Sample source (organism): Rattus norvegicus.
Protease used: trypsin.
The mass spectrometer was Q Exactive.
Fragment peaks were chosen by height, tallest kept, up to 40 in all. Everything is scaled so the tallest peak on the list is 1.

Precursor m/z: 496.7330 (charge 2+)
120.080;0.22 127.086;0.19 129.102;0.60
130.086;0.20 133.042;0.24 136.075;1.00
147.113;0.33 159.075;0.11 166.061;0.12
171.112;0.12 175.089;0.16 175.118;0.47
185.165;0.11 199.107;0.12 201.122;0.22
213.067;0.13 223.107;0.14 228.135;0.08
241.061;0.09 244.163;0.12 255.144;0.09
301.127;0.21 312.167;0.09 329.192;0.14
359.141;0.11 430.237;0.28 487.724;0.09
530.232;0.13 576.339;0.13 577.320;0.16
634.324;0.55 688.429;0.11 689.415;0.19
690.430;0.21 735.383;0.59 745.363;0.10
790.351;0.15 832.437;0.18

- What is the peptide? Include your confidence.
  * C[Carbamidomethyl]PTGFTGPR (confident)

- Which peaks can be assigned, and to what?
  y7 735.383, y6 634.324, y1 175.118, y4 430.237, a1 133.042, imm(F) 120.080, y8 832.437, y5 577.320, y3 329.192, b3 359.141, y3-17 312.167, prec-18^2+ 487.724, y2-17 255.144

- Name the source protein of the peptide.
  Prolow-density lipoprotein receptor-related protein 1 (Lrp1, G3V928), residues 4259 to 4267.

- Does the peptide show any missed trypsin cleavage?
  None.

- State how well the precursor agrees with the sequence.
  The calculated value is m/z 496.7346, and the resulting error is -3.1 ppm.